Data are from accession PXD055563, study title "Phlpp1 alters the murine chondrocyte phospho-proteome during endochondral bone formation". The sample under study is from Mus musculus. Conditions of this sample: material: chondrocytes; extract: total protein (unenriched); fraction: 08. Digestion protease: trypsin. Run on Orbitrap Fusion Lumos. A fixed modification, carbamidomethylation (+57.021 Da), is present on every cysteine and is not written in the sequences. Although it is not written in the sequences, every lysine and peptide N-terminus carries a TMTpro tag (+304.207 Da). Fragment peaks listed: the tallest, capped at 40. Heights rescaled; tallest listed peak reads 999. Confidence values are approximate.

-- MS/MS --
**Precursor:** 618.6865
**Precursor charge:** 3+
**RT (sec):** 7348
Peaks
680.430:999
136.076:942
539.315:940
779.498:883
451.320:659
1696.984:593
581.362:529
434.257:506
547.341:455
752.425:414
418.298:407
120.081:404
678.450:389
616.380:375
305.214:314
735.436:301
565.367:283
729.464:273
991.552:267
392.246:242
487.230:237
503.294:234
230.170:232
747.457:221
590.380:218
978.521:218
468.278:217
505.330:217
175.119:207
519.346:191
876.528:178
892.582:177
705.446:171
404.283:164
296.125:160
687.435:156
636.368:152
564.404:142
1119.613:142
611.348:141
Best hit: SFPVQDFLLSQLR - 99%
PTMs: only the fixed ones; Chemical formula: C80[13C]7H137N19[15N]2O23; Mass error: +0.3 ppm; Intensity explained: 30%; Bond coverage: 10 of 12; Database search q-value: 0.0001; Source protein: Prolyl 3-hydroxylase 3 (P3h3, Q8CG70); Location: 304-316; Species: Mus musculus; Neutral mass: 1853.038 Da; Residues the ladder does not order: S10-L12
Assigned peaks: 175.119: y1, 503.294: y4, 616.380: y5, 729.464: y6, 876.528: y7, 991.552: y8, 1119.613: y9, 392.246: b1, 539.315: b2, 636.368: b3, 735.436: b4, 978.521: b6, 120.081: imm(F), 305.214: whole tag